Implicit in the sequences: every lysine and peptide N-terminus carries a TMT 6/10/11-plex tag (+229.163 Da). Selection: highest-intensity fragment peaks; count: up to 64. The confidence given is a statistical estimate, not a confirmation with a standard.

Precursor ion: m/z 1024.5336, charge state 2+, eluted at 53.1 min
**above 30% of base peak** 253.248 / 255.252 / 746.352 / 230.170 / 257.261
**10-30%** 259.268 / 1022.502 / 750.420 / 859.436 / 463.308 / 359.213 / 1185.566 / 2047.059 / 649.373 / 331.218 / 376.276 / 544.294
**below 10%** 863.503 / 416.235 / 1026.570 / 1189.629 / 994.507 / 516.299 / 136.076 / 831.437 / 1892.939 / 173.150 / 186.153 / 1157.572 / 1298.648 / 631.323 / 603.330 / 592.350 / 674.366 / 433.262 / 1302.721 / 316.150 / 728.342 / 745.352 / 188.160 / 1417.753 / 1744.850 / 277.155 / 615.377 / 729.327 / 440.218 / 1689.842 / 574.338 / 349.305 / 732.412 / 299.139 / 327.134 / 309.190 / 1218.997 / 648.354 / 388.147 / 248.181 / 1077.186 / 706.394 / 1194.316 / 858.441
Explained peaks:
mz,ion
376.276,y1 +K
463.308,y2 +S
592.350,y3 +E
649.373,y4 +G
750.420,y5 +T
863.503,y6 +I
1026.570,y7 +Y
1189.629,y8 +Y
1302.721,y9 +I
1417.753,y10 +D
1689.842,y13 +GQS
359.213,b1 +E
416.235,b2 +G
544.294,b3 +Q
631.323,b4 +S
746.352,b5 +D
859.436,b6 +I
1022.502,b7 +Y
1185.566,b8 +Y
1298.648,b9 +I
574.338,y3-18
732.412,y5-18
728.342,b5-18
729.327,b5-17
331.218,a1
516.299,a3
603.330,a4
831.437,a6
994.507,a7
1157.572,a8
277.155,internal IY
299.139,internal YY-28
316.150,internal SDI
327.134,internal YY
388.147,internal GQSD
440.218,internal IYY
136.076,Imm-Y
230.170,tag ion
Peptide matches:
1) EGQSDIYYITGESK (prob. 99%)
Mass error: +0.5 ppm; Explained intensity: 57%; Backbone bonds with an ion: 13 of 13; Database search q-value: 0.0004; Species: Pisum sativum

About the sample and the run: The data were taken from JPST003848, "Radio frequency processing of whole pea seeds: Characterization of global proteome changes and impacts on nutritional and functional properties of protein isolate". Species: Lathyrus oleraceus subsp. oleraceus. Digestion of the proteins employed trypsin. Spectra were acquired on Q Exactive.